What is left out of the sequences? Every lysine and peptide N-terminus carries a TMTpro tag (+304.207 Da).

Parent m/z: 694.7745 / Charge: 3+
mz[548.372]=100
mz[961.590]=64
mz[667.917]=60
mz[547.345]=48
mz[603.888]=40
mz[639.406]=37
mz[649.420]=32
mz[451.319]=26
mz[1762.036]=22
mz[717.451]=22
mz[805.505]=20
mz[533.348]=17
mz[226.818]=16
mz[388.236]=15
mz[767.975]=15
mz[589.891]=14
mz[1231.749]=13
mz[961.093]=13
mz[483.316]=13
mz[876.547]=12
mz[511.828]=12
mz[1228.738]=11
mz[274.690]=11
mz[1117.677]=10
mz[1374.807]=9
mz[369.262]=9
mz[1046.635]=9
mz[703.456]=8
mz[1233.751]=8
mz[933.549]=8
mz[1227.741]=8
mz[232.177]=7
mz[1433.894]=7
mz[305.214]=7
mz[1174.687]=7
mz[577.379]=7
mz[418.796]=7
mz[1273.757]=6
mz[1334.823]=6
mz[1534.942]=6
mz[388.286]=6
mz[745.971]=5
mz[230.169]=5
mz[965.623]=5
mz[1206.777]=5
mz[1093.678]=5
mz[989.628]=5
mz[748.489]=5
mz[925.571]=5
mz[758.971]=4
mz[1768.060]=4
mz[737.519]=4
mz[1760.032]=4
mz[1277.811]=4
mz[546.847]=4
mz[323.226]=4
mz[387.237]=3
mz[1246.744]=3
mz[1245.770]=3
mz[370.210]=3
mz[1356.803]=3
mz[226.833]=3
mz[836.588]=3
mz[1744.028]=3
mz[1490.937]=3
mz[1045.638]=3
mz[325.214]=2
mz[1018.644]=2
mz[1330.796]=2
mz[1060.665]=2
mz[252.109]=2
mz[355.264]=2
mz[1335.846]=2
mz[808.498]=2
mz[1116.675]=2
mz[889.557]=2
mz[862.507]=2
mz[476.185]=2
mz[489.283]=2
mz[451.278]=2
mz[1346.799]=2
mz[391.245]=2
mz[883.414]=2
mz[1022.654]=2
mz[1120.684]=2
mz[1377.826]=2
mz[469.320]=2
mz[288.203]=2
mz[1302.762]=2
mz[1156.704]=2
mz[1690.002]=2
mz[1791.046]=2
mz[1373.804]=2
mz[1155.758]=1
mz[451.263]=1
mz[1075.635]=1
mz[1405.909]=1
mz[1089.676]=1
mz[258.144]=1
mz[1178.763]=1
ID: KVEGALAGVTPK (almost certain)
Modified residues: only the fixed ones; Mass error: -0.6 ppm; Intensity explained: 59%; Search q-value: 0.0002; Order not shown by the fragments: none
Peak identities:
y2	548.372
b8++	667.917
b5++	547.345
b6++	603.888
b7++	639.406
y3	649.420
y1	451.319
b9++	717.451
y5	805.505
b10++	767.975
b3++	483.316
y6	876.547
b4++	511.828
y2++	274.690
y9	1117.677
b1++	369.262
b9	1433.894
intact tag	305.214
b2++	418.796
b8	1334.823
b10	1534.942
b3	965.623
b6	1206.777
b5	1093.678
y7	989.628
y4	748.489
b10-H2O++	758.971
b1	737.519
b7	1277.811
y10	1246.744
b2	836.588
y3++	325.214
y8	1060.665
b4	1022.654
a9	1405.909
internal GVT	258.144

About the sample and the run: Sample organism: Bdellovibrio bacteriovorus HD100. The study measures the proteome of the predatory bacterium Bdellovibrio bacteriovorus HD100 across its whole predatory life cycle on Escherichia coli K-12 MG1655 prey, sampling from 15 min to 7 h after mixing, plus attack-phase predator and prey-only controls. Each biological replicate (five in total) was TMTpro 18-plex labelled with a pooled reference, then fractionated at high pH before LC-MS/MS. Conditions of this sample: strain: HD100 and K-12 MG1655; material: cell pellet; genotype: wild type; medium: Ca/HEPES buffer. The proteins had been digested by trypsin. Mass spectrometer used: Orbitrap Fusion Lumos.